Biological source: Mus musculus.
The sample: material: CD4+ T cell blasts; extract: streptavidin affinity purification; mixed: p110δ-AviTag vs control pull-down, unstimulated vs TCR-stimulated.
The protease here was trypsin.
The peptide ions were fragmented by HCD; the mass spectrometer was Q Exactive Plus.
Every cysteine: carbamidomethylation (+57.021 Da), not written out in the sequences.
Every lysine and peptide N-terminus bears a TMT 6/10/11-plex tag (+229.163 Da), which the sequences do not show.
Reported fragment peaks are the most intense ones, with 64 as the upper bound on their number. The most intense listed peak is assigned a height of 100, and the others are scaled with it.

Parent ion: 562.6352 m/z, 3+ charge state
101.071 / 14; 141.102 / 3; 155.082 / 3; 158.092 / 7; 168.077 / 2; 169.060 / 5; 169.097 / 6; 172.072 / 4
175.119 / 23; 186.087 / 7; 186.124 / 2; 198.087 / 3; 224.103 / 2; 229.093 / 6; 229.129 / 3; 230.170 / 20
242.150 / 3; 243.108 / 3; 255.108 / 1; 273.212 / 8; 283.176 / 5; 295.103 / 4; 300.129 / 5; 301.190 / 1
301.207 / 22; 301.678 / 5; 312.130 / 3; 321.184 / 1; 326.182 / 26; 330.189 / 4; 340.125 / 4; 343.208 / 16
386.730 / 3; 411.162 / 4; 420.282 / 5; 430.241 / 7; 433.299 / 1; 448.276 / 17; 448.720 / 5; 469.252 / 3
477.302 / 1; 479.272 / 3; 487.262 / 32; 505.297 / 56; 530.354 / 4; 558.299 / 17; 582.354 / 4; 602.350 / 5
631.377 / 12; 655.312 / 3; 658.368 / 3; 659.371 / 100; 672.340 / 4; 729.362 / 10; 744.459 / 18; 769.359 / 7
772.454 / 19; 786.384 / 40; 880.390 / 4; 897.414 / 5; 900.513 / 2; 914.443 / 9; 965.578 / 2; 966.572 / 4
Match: AFGPGLQGGNAGSPAR 99%
Elemental formula: C70[13C]4H117N22[15N]O22
Intensity explained: 88%
Bond coverage: 14 of 15
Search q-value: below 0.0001
Protein's organism: Mus musculus
Fragment ions:
immonium Q	101.071
internal PA-CO	141.102
internal GP	155.082
y1-NH3	158.092
internal PA	169.097
internal GN	172.072
y1	175.119
internal QG	186.087
internal GGN	229.093
y2-NH3	229.129
whole tag	230.170
internal LQ	242.150
internal QGG	243.108
a1	273.212
internal GGNA	300.129
b1	301.207
y3-NH3	326.182
y3	343.208
a2	420.282
y4	430.241
b2	448.276
y10-H2O++	448.720
y5-H2O	469.252
a3	477.302
y5	487.262
b3	505.297
y6	558.299
b4	602.350
a5	631.377
y7-NH3	655.312
b5	659.371
y7	672.340
y8	729.362
a6	744.459
y9-NH3	769.359
b6	772.454
y9	786.384
y10-NH3	897.414
b7	900.513
y10	914.443